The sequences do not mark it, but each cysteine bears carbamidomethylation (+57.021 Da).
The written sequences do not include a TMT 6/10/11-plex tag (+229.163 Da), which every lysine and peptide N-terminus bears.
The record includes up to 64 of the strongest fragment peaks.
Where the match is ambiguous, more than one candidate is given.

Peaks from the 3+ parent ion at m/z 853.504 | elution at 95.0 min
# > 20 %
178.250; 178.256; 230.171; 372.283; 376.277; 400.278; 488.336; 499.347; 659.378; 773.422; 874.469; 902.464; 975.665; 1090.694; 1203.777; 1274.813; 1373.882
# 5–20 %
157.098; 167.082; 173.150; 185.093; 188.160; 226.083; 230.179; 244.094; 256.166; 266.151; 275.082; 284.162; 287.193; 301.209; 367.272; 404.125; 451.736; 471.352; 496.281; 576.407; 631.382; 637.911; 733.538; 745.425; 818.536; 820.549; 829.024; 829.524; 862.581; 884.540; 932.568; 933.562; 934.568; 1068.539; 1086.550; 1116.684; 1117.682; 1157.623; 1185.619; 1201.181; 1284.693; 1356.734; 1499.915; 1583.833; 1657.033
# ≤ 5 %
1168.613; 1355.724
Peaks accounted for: 376.277 (y1), 733.538 (y2), 367.272 (y2^2), 862.581 (y3), 975.665 (y4), 488.336 (y4^2), 1090.694 (y5), 1203.777 (y6), 1274.813 (y7), 637.911 (y7^2), 1373.882 (y8), 1657.033 (y11), 829.024 (y11^2), 287.193 (b1), 400.278 (b2), 499.347 (b3), 659.378 (b4), 773.422 (b5), 902.464 (b6), 1086.550 (b8), 1185.619 (b9), 1284.693 (b10), 1355.724 (b11), 1583.833 (b13), 884.540 (y12-H2O^2), 1068.539 (b8-H2O), 372.283 (a2), 471.352 (a3), 631.382 (a4), 745.425 (a5), 874.469 (a6), 1157.623 (a9), 157.098 (PS-CO internal), 167.082 (PS-H2O internal), 185.093 (PS internal), 226.083 (NE-H2O internal), 244.094 (NE internal), 266.151 (PSV-H2O internal), 275.082 (CN internal), 284.162 (PSV internal), 404.125 (CNE internal), 230.171 (intact tag), 829.524 (y11^2 13C), 1356.734 (b11 13C)
Leading candidate: GIVCNEPSVVAIDIEKK [99%]
Modifications: only the fixed ones | Molecular formula: C105[13C]12H199N24[15N]3O33S | Theoretical neutral mass: 2557.4758 Da | Backbone bonds with an ion: 15 of 16 | Source protein: Cell shape-determining protein MreB (mreB, B8FVF4) | Protein positions: 24-40 | Organism: Desulfitobacterium hafniense

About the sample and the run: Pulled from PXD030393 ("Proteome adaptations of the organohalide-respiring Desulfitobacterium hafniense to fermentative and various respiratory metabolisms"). The biological material was derived from Desulfitobacterium hafniense DCB-2. Conditions of this sample: strain: DCB-2; material: cells; extract: OFF-Gel peptide fraction; fraction: 03. Protein cleavage by trypsin. Mass spectrometer Orbitrap Fusion Lumos, fragmentation HCD.